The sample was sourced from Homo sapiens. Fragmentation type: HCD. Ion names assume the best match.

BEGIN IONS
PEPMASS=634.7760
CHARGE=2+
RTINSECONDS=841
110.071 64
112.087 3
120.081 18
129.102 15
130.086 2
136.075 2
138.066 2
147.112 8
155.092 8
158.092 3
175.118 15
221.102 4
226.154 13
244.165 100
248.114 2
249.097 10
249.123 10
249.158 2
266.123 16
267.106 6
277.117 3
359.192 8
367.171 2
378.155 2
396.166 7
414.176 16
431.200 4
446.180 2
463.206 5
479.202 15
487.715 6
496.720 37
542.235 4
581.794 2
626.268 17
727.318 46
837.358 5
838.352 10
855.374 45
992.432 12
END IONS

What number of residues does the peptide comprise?
Peptide length = 9 residues.

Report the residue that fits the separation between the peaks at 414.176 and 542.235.
The separation is 128.059, consistent with glutamine (Q) at residue mass 128.059.

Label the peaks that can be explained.
175.118 is y1 +R, 463.206 is y3 +C(cam)Q, 626.268 is y4 +Y, 727.318 is y5 +T, 855.374 is y6 +Q, 992.432 is y7 +H, 496.720 is y7^2, 277.117 is b2 +FE, 414.176 is b3 +H, 542.235 is b4 +Q, 158.092 is y1-NH3, 446.180 is y3-NH3, 837.358 is y6-H2O, 838.352 is y6-NH3, 487.715 is y7-H2O^2, 396.166 is b3-H2O, 249.123 is a2, 249.097 is internal-EH-H2O, 266.123 is internal-HQ, 267.106 is internal-EH, 367.171 is internal-HQT, 110.071 is immonium H, 112.087 is immonium R-NH3, 120.081 is immonium F, 136.075 is immonium Y

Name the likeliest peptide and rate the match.
FEHQTYC(cam)QR
Est. probability: 0.99

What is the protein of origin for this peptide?
Mitogen-activated protein kinase 1 (MAPK1, P28482), residues 59 to 67; it is shared, with other genes numbering 1.